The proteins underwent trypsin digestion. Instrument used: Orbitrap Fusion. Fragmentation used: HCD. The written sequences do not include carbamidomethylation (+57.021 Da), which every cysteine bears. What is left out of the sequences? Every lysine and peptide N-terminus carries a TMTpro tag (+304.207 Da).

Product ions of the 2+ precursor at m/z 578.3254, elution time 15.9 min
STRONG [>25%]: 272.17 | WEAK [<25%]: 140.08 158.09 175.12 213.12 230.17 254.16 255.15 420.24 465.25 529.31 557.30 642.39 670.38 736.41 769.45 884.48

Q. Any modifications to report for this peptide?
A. None to report.

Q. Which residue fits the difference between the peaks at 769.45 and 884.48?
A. It works out to 115.03, which fits aspartate (D) (residue mass 115.03).

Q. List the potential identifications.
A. DHIVDPR
ID confidence: secure
Other contenders: none

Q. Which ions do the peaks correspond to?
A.
158.09: y1-NH3
175.12: y1
254.16: y2-H2O
255.15: y2-NH3
272.17: y2
420.24: b1
465.25: internal HIVD
529.31: a2
557.30: b2
642.39: a3
670.38: b3
736.41: y6
769.45: b4
884.48: b5

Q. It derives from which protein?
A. Neurofascin (Nfasc, P97685), residues 50 to 56.

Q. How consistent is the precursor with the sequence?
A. Error -0.5 ppm vs. calculated m/z 578.3257.